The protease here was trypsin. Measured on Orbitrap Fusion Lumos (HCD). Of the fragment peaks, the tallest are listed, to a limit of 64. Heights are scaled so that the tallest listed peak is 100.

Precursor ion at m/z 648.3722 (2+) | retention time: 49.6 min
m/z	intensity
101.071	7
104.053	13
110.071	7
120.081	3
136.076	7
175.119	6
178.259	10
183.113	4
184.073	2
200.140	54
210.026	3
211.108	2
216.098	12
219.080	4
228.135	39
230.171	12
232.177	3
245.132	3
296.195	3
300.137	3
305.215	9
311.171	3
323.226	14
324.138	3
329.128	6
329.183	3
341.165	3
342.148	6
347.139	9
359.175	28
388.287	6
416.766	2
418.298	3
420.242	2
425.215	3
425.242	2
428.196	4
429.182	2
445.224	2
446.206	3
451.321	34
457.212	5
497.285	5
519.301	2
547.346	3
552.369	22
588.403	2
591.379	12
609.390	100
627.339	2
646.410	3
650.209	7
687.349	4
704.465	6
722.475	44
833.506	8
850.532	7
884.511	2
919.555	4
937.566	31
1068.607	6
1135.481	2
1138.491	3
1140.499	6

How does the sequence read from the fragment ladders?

The neutral mass calculated from the precursor m/z 648.3722 and charge 2+ is 1294.730 Da.

Take water plus a proton (19.018) as the start and read the y series from the C-terminus:
y1 451.321: +432.303 = K(+304.21)
y2 552.369: +101.048 = T
y3 609.390: +57.021 = G
y4 722.475: +113.085 = L/I
y5 850.532: +128.057 = Q
y6 937.566: +87.034 = S
y7 1068.607: +131.041 = M
From the last y ion to the whole peptide (MH+): 227.13 = possibly A + R, or L/I + N, or Q + V

The b series is read from the N-terminus and starts from a proton (1.007):
b2 228.135: +227.128 = possibly A + R, or L/I + N, or Q + V
b3 359.175: +131.040 = M
b4 446.206: +87.031 = S
b6 687.349: +241.143 = possibly L/I + Q
Delta (MH+ - H2O - last b): 590.38 = unidentified residues

What the steps support is (227.128 Da)MSQLGTK(+304.21); they leave the rest open. L is written for L/I.

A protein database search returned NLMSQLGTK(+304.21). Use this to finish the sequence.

227.128 Da is NL, whose residues add up to 227.127.
The whole peptide comes to 1294.724 Da, against 1294.730 measured.

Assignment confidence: secure
Identified fragments: [(609.390, "y3"), (200.140, "a2"), (722.475, "y4"), (228.135, "b2"), (451.321, "y1"), (937.566, "y6"), (359.175, "b3"), (552.369, "y2"), (104.053, "imm M"), (216.098, "int(SQ)"), (591.379, "y3-H2O"), (305.215, "cleaved tag"), (347.139, "int(MSQ)"), (833.506, "y5-NH3"), (850.532, "y5"), (101.071, "imm Q"), (342.148, "b3-NH3"), (329.128, "int(MSQ-H2O)"), (704.465, "y4-H2O"), (1068.607, "y7"), (428.196, "b4-H2O"), (919.555, "y6-H2O"), (687.349, "b6"), (219.080, "int(MS)"), (329.183, "int(SQL)"), (341.165, "b3-H2O"), (245.132, "int(LM)"), (446.206, "b4"), (311.171, "int(SQL-H2O)"), (416.766, "y5-H2O++"), (211.108, "b2-NH3"), (429.182, "b4-NH3")]